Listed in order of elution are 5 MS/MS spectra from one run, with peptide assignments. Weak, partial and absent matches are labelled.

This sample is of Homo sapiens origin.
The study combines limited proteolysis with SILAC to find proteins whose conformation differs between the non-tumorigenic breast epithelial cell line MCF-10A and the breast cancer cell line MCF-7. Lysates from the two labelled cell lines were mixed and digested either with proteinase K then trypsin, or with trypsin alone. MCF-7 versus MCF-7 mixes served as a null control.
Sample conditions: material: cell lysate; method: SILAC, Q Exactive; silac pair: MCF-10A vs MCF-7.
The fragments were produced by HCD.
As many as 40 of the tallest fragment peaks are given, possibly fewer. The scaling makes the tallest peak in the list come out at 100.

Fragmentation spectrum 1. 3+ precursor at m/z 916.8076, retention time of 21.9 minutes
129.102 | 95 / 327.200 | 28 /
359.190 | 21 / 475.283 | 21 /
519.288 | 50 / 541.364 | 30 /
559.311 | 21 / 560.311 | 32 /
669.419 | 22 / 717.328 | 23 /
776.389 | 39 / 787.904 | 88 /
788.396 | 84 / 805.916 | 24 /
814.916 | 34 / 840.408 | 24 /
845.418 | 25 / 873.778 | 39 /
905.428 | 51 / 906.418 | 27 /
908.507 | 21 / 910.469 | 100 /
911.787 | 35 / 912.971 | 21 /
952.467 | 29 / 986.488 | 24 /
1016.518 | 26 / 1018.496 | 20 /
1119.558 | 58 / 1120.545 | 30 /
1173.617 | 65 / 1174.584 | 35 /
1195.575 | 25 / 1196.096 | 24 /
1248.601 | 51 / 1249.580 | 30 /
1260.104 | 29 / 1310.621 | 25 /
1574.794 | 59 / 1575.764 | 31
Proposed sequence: KTETQEKNTLPTKETIEQEKRSE as its M+1 isotope 80%; or KTETQEKN[Deamidated]TLPTKETIEQEKRSE 10%
Peaks accounted for, taking the likeliest candidate:
mz,ion
519.288,y4
776.389,y6 +QE
905.428,y7 +E
1119.558,y9 +TI
1248.601,y10 +E
1574.794,y13 +PTK
787.904,y13 2+
359.190,b3 +KTE
717.328,b6 +TQE
1173.617,b10
814.916,b14 2+
805.916,b14-H2O 2+
912.971,b16-H2O 2+
910.469,p-H2O 3+
327.200,int(PTK)

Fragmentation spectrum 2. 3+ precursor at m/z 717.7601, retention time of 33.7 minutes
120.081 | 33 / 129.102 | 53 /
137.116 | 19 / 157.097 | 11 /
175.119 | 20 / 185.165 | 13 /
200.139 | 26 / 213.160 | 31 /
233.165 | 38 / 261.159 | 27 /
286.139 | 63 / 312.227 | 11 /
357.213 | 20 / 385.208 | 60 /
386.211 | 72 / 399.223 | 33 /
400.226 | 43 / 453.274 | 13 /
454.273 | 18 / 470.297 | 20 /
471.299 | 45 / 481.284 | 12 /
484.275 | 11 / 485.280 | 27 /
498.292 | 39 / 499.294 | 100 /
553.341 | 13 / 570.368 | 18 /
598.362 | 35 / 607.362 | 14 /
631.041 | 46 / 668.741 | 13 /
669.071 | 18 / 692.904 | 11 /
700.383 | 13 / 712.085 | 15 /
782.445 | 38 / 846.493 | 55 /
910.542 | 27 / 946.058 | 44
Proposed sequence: FLAKKQKQNRPIPQWIR 90%
Modifications: none
Molecular formula: C100H163N31O22
Monoisotopic mass: 2150.2589 Da
Order taken from the database: Q6-I16
Peaks accounted for:
mz,ion
175.119,y1 +R
782.445,y12 2+
846.493,y13 2+ +K
910.542,y14 2+ +K
607.362,y14 3+
946.058,y15 2+ +A
631.041,y15 3+
668.741,y16 3+ +L
261.159,b2 +FL
233.165,a2
712.085,p-NH3 3+
481.284,int(NRPI)
120.081,F immonium
669.071,y16 3+ isotope

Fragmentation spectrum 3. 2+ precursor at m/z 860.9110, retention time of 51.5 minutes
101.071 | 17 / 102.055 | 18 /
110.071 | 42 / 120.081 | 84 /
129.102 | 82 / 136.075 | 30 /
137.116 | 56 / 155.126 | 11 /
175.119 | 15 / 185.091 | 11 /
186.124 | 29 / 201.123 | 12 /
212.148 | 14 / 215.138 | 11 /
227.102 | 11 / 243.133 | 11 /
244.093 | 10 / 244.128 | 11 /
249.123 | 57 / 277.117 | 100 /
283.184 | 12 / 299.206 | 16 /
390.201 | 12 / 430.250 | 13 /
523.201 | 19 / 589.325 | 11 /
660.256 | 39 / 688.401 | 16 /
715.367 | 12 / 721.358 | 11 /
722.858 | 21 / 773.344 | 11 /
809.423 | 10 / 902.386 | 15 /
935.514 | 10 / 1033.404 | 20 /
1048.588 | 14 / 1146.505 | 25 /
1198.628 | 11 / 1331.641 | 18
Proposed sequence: FELGKLMELHGEGSSS 99%
Modifications: none
Molecular formula: C74H117N19O26S
Monoisotopic mass: 1719.8138 Da
Order taken from the database: F1-E2, G4-K5, G11-G13
Peaks accounted for:
mz,ion
523.201,y6
660.256,y7 +H
773.344,y8 +L
902.386,y9 +E
1146.505,y11 +LM
722.858,y14 2+ +LGK
277.117,b2 +FE
390.201,b3 +L
688.401,b6 +GKL
1198.628,b10
721.358,b13 2+ +GEG
249.123,a2
186.124,int(GK)
215.138,int(EL-CO)
243.133,int(EL)
244.093,int(GEG)
299.206,int(LGK)
430.250,int(GKLM)
102.055,E immonium
110.071,H immonium
120.081,F immonium

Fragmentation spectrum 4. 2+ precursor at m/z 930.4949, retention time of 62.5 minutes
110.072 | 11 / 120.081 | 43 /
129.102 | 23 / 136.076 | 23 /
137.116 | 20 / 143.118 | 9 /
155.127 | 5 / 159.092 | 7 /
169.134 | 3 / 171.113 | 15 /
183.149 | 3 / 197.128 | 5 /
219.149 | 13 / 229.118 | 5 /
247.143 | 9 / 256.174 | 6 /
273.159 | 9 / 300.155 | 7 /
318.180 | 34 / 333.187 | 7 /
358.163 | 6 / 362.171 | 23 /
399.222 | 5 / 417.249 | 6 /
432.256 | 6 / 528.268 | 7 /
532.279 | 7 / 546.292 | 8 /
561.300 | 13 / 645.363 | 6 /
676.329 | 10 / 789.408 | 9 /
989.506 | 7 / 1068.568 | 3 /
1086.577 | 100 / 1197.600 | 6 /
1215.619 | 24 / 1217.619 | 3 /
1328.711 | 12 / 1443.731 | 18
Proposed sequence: AVFVDLEPTVIDEVRTG 99%
Modifications: none
Molecular formula: C83H134N20O28
Monoisotopic mass: 1858.9676 Da
Order taken from the database: A1-V2, P8-V10, R15-G17
Peaks accounted for:
mz,ion
333.187,y3 +RTG
432.256,y4 +V
561.300,y5 +E
676.329,y6 +D
789.408,y7 +I
1086.577,y10 +PTV
1215.619,y11 +E
1328.711,y12 +L
1443.731,y13 +D
171.113,b2 +AV
318.180,b3 +F
417.249,b4 +V
532.279,b5 +D
645.363,b6 +L
1068.568,y10-H2O
1197.600,y11-H2O
143.118,a2
219.149,int(VF-CO)
229.118,int(DL)
247.143,int(VF)
358.163,int(DLE)
362.171,int(FVD)
120.081,F immonium

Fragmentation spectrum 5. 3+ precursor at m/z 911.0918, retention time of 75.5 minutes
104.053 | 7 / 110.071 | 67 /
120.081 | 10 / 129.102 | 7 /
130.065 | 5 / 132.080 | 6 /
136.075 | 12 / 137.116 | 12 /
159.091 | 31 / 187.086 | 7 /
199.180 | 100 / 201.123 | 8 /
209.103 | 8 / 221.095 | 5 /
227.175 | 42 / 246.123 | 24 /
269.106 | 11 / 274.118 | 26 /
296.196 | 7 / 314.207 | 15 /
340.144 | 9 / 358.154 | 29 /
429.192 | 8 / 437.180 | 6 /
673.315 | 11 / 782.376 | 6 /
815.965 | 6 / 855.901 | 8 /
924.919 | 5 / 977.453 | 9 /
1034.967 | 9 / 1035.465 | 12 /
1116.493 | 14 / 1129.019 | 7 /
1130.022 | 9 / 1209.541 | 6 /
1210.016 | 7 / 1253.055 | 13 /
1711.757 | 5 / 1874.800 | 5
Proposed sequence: LISWYDNEFGYSNRVVDLMAHMA 99%
Modifications: none
Molecular formula: C123H179N31O36S2
Monoisotopic mass: 2730.2570 Da
Order taken from the database: N7-E8, G10-D17, L18-M19, M22-A23
Peaks accounted for:
mz,ion
221.095,y2 +MA
358.154,y3 +H
429.192,y4 +A
673.315,y6 +LM
782.376,y14 2+
855.901,y15 2+ +F
977.453,y17 2+ +NE
1034.967,y18 2+ +D
1116.493,y19 2+ +Y
1209.541,y20 2+ +W
1253.055,y21 2+ +S
227.175,b2 +LI
314.207,b3 +S
340.144,y3-H2O
296.196,b3-H2O
199.180,a2
201.123,int(IS)
209.103,int(AH)
246.123,int(SW-CO)
269.106,int(HM)
274.118,int(SW)
437.180,int(SWY)
104.053,M immonium
110.071,H immonium
120.081,F immonium
136.075,Y immonium
159.091,W immonium
1035.465,y18 2+ isotope